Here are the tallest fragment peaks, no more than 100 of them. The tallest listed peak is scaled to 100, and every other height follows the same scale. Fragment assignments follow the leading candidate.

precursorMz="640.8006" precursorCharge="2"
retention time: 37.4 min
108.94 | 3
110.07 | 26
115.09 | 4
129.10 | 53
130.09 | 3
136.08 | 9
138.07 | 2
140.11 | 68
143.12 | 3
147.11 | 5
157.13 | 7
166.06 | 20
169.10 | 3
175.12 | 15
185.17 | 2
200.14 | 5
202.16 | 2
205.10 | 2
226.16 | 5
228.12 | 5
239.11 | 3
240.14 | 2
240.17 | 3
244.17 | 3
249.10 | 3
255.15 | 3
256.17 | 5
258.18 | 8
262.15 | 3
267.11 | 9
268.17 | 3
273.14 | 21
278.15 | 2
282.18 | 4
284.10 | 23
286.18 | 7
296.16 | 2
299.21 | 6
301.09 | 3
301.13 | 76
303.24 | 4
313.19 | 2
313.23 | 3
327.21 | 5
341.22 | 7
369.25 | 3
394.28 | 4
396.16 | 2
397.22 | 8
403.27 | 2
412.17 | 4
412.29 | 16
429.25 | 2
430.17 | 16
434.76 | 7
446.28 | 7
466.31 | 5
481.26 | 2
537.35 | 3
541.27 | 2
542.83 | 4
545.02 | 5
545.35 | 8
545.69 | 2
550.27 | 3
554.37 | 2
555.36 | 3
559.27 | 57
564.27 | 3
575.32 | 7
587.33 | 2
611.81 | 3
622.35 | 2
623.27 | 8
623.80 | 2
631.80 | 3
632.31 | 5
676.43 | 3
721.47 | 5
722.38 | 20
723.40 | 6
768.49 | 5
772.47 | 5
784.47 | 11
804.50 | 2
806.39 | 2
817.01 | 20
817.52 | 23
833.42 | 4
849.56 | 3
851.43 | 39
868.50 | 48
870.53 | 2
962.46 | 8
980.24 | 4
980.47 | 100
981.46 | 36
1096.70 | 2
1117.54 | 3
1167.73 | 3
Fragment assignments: 110.07 imm(H); 136.08 imm(Y); 175.12 y1; 239.11 internal-HE-CO; 249.10 internal-HE-H2O; 262.15 y2; 267.11 internal-HE; 273.14 a2; 301.13 b2; 396.16 internal-HEE; 412.17 b3-H2O; 429.25 y3-NH3; 430.17 b3; 446.28 y3; 550.27 y8-H2O^2+; 559.27 y8^2+; 575.32 y4; 631.80 precursor-H2O^2+; 722.38 y5; 833.42 y6-H2O; 851.43 y6; 962.46 y7-H2O; 980.47 y7; 1117.54 y8
Top hit: YHEEFEK(+56.03)SR [0.90]
Modified residues: propionylation on K7 | Chemical formula: C57H81N15O19 | Monoisotopic mass: 1279.5833 Da | Matched intensity: 43% | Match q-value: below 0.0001 | Protein match: LIM and SH3 domain protein 1 (LASP1, Q14847) | Residues: 122-130 | Measured neutral mass: 1279.587 Da | Residues whose order the peaks leave open: none

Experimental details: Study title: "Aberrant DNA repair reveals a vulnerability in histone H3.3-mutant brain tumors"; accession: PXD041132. Taxon: Homo sapiens. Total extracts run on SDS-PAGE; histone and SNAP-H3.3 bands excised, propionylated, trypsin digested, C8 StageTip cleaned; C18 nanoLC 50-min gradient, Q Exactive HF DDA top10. Sample details: strain: U2OS; material: cells (histone gel bands from total extract). Digestion was done with trypsin. Precursors were fragmented using HCD; instrument: Q Exactive HF.